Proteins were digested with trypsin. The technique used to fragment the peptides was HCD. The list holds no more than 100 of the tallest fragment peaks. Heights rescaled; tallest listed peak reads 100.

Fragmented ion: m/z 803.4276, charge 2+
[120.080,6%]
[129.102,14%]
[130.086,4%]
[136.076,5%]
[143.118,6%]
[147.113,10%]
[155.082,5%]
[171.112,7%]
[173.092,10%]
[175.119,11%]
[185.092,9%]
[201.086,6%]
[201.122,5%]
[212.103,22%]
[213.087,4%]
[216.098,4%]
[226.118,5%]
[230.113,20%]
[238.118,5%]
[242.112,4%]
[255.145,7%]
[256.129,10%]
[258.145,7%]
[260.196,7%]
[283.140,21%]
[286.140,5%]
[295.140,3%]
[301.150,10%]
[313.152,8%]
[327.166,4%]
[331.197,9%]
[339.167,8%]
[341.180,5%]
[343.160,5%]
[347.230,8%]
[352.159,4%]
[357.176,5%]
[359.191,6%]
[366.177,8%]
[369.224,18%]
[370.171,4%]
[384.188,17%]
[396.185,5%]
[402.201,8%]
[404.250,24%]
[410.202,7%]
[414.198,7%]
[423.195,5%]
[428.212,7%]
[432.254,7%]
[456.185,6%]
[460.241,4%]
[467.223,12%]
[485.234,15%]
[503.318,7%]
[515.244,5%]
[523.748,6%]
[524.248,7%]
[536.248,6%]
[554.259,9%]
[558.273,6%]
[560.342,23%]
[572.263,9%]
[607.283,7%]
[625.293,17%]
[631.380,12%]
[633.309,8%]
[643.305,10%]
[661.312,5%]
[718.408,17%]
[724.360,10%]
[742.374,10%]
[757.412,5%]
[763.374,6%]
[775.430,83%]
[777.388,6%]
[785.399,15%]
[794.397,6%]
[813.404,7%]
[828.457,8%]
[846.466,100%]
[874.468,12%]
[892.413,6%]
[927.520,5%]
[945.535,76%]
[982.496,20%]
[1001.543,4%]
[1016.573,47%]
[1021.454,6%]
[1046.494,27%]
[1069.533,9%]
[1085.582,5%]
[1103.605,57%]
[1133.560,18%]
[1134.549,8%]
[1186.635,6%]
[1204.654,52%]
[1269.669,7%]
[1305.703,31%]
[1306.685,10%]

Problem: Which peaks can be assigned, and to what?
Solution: 129.10 y(1)-H2O; 130.09 y(1)-NH3; 143.12 internal AV-CO; 147.11 y(1); 155.08 internal AT-H2O; 171.11 internal AV; 173.09 internal AT; 201.12 internal SL; 212.10 b(3)-H2O; 216.10 internal AGS; 230.11 b(3); 258.15 internal SAV; 260.20 y(2); 283.14 b(4)-H2O; 301.15 b(4); 347.23 y(3); 359.19 internal TSAV; 384.19 b(5)-H2O; 402.20 b(5); 404.25 y(4); 485.23 b(6)-H2O; 503.32 y(5); 560.34 y(6); 572.26 b(7)-H2O; 631.38 y(7); 643.31 b(8)-H2O; 661.31 b(8); 718.41 y(8); 742.37 b(9)-H2O; 775.43 y(9); 813.40 b(10)-H2O; 828.46 y(10)-H2O; 846.47 y(10); 927.52 y(11)-H2O; 945.54 y(11); 1016.57 y(12); 1103.61 y(13); 1186.64 y(14)-H2O; 1204.65 y(14); 1305.70 y(15)

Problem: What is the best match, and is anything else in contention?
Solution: GATATTSAVAGSAGVGSLK
Confidence in the match: 0.99
Also possible: none in contention